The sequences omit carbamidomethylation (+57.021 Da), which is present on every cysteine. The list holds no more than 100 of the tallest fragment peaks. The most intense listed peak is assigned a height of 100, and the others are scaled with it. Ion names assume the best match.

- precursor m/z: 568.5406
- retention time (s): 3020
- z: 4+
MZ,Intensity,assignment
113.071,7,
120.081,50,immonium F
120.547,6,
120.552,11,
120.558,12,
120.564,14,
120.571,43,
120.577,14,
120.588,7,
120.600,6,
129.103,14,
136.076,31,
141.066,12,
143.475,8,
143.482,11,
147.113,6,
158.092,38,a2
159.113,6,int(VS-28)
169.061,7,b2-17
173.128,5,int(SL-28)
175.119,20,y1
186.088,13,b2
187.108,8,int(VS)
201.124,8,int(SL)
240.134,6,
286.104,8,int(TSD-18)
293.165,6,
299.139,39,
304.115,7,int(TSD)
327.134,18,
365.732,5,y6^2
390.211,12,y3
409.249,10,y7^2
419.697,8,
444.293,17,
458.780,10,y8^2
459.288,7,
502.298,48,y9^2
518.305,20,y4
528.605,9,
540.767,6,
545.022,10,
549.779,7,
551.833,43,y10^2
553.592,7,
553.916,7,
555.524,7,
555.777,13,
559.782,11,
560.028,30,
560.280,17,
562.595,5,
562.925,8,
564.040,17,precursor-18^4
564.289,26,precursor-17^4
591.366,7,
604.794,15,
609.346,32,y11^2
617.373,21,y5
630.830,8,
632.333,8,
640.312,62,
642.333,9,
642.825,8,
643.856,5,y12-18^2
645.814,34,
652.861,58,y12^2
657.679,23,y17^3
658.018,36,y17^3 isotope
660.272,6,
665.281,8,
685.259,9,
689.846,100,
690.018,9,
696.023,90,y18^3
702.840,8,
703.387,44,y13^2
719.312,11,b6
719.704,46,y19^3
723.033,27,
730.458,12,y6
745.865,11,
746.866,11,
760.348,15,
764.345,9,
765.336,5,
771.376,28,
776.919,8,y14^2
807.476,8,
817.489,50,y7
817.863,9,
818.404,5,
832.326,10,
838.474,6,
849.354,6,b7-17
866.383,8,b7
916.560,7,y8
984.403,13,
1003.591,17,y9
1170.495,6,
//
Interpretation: NADDRFFTSDVSVSLVKNTR
P(correct): 0.99
Bonds covered: 16 of 19
Protein: Condensin complex subunit dpy-26 (dpy-26, G5EGE9)
Location: 309-328

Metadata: The sample material stems from Caenorhabditis elegans. Recorded for this sample: treatment: BS3 cross-linking; dose: 0.5 mM BS3; extract: in-gel trypsin digest of cross-linked bands. Proteolytic enzyme: trypsin. Instrument of acquisition: Orbitrap Ascend.